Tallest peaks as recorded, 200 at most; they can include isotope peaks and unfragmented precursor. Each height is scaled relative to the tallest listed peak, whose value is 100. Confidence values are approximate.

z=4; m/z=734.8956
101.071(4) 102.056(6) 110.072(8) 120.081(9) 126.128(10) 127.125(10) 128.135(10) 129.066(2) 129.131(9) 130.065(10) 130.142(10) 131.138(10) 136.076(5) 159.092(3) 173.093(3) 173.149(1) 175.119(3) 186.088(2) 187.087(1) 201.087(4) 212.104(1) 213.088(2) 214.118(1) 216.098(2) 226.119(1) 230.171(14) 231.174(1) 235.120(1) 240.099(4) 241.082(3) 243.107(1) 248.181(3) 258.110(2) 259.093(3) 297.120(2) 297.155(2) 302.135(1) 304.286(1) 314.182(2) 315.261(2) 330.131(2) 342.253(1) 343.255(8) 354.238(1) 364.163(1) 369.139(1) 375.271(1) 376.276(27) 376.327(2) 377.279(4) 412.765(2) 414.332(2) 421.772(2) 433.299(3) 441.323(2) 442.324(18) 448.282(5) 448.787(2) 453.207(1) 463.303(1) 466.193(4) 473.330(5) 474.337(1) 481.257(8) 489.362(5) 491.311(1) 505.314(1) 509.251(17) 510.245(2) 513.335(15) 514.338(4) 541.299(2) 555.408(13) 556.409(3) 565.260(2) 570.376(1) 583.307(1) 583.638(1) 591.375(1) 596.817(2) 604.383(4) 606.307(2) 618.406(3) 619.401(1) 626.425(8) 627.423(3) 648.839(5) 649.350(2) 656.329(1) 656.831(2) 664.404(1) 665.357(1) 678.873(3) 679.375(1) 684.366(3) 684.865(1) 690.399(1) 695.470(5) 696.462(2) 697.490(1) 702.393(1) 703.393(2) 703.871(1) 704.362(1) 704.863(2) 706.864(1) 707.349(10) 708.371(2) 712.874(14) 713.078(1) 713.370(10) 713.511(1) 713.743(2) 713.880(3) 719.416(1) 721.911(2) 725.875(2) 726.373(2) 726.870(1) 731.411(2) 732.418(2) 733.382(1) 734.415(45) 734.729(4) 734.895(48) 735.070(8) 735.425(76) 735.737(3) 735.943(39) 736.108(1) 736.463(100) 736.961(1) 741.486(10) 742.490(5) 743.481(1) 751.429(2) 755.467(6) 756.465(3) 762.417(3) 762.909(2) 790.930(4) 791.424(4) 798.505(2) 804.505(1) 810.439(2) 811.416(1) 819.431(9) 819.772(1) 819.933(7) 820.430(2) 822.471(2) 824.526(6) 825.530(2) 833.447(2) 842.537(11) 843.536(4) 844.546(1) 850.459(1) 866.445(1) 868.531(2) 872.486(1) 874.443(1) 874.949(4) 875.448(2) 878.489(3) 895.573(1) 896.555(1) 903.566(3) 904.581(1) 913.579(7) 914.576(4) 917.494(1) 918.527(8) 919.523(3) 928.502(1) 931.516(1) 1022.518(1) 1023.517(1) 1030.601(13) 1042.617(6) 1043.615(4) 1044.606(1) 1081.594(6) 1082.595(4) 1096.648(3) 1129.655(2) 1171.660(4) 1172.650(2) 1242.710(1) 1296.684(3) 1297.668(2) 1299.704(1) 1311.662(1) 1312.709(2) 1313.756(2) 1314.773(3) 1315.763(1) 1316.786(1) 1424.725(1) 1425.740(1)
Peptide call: (tmt)-LVLWTAEEQGGVGASQYYELHK(tmt) 0.99
Calculated monoisotopic mass: 2935.5486 Da; Precursor error: +1.6 ppm; Bonds covered: 20 of 21; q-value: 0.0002; Measured neutral mass: 2935.553 Da; Residues whose order the peaks leave open: S15-Q16
Ion assignments: 734.895 is prec(4+), 376.276 is y(1), 442.324 is b(2), 513.335 is y(2), 712.874 is y(10)(2+), 230.171 is tag ion, 555.408 is b(3), 842.537 is b(5), 713.370 is y(10)(2+) isotope, 127.125 is reporter, 741.486 is b(4), 126.128 is reporter, 128.135 is reporter, 130.142 is reporter, 131.138 is reporter, 129.131 is reporter, 819.431 is y(13)(2+), 343.255 is b(1), 918.527 is y(5), 626.425 is y(3), 110.072 is H immonium, 819.933 is y(13)(2+) isotope, 913.579 is b(6), 1042.617 is b(7), 102.056 is E immonium, 755.467 is y(4), 824.526 is b(5)-H2O, 1081.594 is y(6), 136.076 is Y immonium, 648.839 is y(8)(2+), 742.490 is b(4) isotope, 843.536 is b(5) isotope, 240.099 is internal-EQ-H2O, 874.949 is y(14)-NH3(2+), 514.338 is y(2) isotope, 1043.615 is b(7) isotope, 201.087 is internal-AE, 101.071 is Q immonium, 1171.660 is b(8), 377.279 is y(1) isotope, 1082.595 is y(6) isotope, 914.576 is b(6) isotope, 790.930 is y(12)(2+), 241.082 is internal-EE-H2O, 159.092 is W immonium, 919.523 is y(5) isotope, 756.465 is y(4) isotope, 259.093 is internal-EE, 1296.684 is y(8), 173.093 is internal-TA, 762.417 is y(11)(2+), 556.409 is b(3) isotope, 684.366 is y(9)(2+), 627.423 is y(3) isotope, 541.299 is y(6)(2+), 315.261 is a(1), 596.817 is y(7)-NH3(2+), 216.098 is internal-SQ, 258.110 is internal-EQ, 1297.668 is y(21)(2+), 186.088 is internal-QG, 414.332 is a(2), 820.430 is y(13)(2+) 2nd isotope, 129.066 is internal-GA, 825.530 is b(5)-H2O isotope, 330.131 is internal-AEE, 875.448 is y(14)-NH3(2+) isotope, 844.546 is b(5) 2nd isotope, 684.865 is y(9)(2+) isotope, 1424.725 is y(10), 895.573 is b(6)-H2O, 1425.740 is y(10) isotope, 302.135 is internal-TAE, 231.174 is tag ion isotope, 874.443 is y(14)-H2O(2+), 704.362 is y(10)-NH3(2+), 243.107 is internal-QGG, 703.871 is y(10)-H2O(2+), 1299.704 is b(9), 214.118 is internal-GGV

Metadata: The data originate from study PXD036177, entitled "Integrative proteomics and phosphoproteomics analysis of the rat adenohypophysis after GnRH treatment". Source organism: Rattus norvegicus. The sample: material: adenohypophysis; multiplexed conditions: negative control and GnRH (gonadorelin) treated. The protein sample was treated with trypsin for digestion. Run on Q Exactive HF, fragmented with HCD.